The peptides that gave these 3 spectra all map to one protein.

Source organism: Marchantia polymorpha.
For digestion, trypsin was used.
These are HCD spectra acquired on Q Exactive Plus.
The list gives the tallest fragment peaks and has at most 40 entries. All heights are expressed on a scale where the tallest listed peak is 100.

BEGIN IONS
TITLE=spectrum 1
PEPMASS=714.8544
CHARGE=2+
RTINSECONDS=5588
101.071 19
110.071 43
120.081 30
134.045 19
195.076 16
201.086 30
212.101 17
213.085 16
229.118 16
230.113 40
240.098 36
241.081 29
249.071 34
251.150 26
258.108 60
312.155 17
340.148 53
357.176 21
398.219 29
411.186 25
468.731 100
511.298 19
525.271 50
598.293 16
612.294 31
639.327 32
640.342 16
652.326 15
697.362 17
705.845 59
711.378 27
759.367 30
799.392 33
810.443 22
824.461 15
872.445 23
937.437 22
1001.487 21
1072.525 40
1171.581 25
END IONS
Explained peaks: a1 at 101.071; immonium H at 110.071; immonium F at 120.081; y1 at 134.045; internal AE at 201.086; internal EV at 229.118; a2 at 230.113; b2-H2O at 240.098; b2-NH3 at 241.081; y2 at 249.071; internal HL at 251.150; b2 at 258.108; b3-NH3 at 340.148; b3 at 357.176; internal LFH at 398.219; b4-NH3 at 411.186; b8-H2O(2+) at 468.731; internal LFHL at 511.298; b9-H2O(2+) at 525.271; y5 at 612.294; b11-H2O(2+) at 639.327; b6-H2O at 652.326; precursor-H2O(2+) at 705.845; y6 at 759.367; b7-H2O at 799.392; y7 at 872.445; b8-NH3 at 937.437; y8 at 1001.487; y9 at 1072.525; y10 at 1171.581
Leading candidate: QEVAELFHLLDD [near certain]

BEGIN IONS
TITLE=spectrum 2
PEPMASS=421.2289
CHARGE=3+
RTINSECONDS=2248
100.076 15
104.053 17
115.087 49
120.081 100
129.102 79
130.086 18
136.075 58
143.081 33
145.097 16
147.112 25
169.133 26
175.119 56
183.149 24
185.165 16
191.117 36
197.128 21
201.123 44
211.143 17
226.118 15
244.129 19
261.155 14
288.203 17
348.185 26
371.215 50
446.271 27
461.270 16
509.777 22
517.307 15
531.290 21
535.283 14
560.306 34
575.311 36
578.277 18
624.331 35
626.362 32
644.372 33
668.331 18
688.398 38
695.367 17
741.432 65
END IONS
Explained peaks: a2 at 115.087; b2 at 143.081; y1 at 175.119; b3-H2O at 226.118; b3 at 244.129; y2 at 288.203; y4 at 446.271; y9(2+) at 509.777; b11-H2O(2+) at 535.283; y10(2+) at 560.306; y5 at 575.311; y6 at 688.398
Leading candidate: AATSDKLEASLR [near certain]

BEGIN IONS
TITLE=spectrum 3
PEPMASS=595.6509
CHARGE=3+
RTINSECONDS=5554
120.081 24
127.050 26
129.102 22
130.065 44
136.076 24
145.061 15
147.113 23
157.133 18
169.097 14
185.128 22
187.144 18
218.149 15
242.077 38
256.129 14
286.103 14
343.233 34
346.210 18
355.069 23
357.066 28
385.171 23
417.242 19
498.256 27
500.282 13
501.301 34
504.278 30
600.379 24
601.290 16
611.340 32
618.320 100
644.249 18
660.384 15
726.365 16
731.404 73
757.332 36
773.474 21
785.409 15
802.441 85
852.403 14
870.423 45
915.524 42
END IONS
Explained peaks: b2-H2O at 127.050; y1-H2O at 129.102; b2 at 145.061; y1 at 147.113; internal LA-CO at 157.133; internal PA at 169.097; internal LA at 185.128; y2 at 218.149; b3-H2O at 242.077; internal PAS at 256.129; y3 at 346.210; internal PASE at 385.171; y4 at 417.242; internal PASEL at 498.256; y5 at 504.278; y6-NH3 at 601.290; internal PASELL at 611.340; y6 at 618.320; b7 at 644.249; y7 at 731.404; b8 at 757.332; y8-NH3 at 785.409; y8 at 802.441; b9-H2O at 852.403; b9 at 870.423; y9 at 915.524
Leading candidate: GSDPASELLLALNSAQAK [near certain]

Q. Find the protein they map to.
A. Dolichyl-diphosphooligosaccharide--protein glycosyltransferase subunit 1 (AXG93_4476s1080, A0A176W6K3).

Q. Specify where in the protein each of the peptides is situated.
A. GSDPASELLLALNSAQAK (58-75), AATSDKLEASLR (495-506), QEVAELFHLLDD (604-615).

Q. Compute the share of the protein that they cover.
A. Of the 615 residues in the protein, the peptides cover 42, or 7%.